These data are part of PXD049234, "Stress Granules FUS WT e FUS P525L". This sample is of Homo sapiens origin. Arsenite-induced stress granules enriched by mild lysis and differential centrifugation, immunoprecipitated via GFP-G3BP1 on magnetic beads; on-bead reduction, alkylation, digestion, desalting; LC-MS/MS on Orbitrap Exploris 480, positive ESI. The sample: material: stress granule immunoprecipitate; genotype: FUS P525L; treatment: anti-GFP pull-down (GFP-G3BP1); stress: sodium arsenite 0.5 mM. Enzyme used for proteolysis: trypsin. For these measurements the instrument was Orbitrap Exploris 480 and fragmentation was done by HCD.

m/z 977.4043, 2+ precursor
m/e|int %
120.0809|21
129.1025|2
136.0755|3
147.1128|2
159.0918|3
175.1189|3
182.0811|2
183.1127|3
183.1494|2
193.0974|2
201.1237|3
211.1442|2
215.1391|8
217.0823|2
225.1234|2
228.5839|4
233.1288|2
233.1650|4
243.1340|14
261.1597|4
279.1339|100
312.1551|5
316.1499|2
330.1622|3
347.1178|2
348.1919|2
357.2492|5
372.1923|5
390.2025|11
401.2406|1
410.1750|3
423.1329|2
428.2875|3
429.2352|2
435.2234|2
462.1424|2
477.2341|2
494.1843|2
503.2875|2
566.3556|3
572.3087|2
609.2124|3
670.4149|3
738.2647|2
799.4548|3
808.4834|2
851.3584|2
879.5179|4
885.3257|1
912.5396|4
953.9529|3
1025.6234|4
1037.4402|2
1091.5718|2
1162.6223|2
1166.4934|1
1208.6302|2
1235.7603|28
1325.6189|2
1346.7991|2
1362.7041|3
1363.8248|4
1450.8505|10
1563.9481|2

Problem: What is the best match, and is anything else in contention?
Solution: ISEVFDC(+57.02)WFESGSMPY
Probability: 99%

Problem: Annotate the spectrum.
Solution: y1 (182.0811), y2 (279.1339), y3 (410.1750), b2 (201.1237), b3 (330.1622), b4 (429.2352), b7 (851.3584), b8 (1037.4402), b2-H2O (183.1127), b3-H2O (312.1551), b9-H2O (1166.4934), a4 (401.2406), int. SE (217.0823), int. SEV (316.1499), int. C(+57.02)W (347.1178), int. FDC(+57.02) (423.1329), int. DC(+57.02)W (462.1424), int. C(+57.02)WF (494.1843), int. FDC(+57.02)W (609.2124), imm. F (120.0809), imm. Y (136.0755), imm. W (159.0918)

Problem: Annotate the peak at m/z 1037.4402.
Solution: You are looking at b8 at m/z 1037.4402, which corresponds to the first 8 residues (ISEVFDCW), charge 1+.

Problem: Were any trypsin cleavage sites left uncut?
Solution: No site was missed.

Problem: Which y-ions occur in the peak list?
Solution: y1, y2 and y3.

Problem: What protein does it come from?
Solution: Isoleucine--tRNA ligase, cytoplasmic (IARS1, P41252), residues 520 to 535.